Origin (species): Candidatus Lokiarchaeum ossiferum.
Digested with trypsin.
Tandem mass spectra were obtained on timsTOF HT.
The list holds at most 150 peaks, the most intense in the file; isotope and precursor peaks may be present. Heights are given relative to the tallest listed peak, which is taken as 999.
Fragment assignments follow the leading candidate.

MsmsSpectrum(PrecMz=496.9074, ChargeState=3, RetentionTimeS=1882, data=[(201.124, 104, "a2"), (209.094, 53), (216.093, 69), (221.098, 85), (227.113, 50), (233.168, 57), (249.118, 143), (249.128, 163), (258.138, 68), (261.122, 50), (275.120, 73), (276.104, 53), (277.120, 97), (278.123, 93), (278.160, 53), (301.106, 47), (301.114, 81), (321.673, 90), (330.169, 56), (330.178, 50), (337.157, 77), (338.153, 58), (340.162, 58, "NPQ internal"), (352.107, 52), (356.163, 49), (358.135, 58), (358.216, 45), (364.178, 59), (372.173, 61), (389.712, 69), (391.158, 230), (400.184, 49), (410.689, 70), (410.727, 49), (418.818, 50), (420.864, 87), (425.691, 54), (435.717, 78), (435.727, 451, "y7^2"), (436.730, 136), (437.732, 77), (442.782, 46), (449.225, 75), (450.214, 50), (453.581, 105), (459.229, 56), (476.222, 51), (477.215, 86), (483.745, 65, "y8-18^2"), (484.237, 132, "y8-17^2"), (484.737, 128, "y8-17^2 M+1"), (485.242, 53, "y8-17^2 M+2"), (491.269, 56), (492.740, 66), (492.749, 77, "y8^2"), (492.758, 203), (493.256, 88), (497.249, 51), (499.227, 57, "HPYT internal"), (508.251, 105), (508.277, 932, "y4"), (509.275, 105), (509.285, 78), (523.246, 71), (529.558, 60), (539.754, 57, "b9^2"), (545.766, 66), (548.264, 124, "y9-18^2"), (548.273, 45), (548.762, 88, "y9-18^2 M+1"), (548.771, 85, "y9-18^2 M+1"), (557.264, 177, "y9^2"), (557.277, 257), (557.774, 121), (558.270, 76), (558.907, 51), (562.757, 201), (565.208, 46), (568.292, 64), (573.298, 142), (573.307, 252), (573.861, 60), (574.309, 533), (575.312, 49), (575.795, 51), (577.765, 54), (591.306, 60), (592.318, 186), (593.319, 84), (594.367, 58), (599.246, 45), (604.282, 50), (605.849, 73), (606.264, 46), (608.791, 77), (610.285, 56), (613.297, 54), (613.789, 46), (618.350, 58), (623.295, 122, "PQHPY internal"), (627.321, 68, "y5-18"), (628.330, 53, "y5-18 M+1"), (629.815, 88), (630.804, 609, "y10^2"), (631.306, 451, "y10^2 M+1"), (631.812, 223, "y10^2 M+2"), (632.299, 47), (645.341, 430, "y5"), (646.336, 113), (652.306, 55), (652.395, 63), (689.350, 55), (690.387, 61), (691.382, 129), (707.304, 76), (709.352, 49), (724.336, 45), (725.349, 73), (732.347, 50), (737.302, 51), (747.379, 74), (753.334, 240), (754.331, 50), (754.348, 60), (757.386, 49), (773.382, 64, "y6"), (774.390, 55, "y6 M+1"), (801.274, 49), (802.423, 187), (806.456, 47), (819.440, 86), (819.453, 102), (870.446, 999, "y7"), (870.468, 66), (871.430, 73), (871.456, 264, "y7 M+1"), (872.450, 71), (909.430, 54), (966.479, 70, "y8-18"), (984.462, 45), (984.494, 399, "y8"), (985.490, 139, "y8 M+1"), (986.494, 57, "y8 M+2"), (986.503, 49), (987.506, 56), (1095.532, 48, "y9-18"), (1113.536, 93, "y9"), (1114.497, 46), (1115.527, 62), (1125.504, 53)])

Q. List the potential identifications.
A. DIFENPQHPYTK
Estimated confidence: 0.99
Other contenders: nothing close

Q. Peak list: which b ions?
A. b9.

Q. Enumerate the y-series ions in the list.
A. y4, y5, y6, y7, y8, y9 and y10.

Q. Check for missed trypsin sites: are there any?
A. Zero missed sites.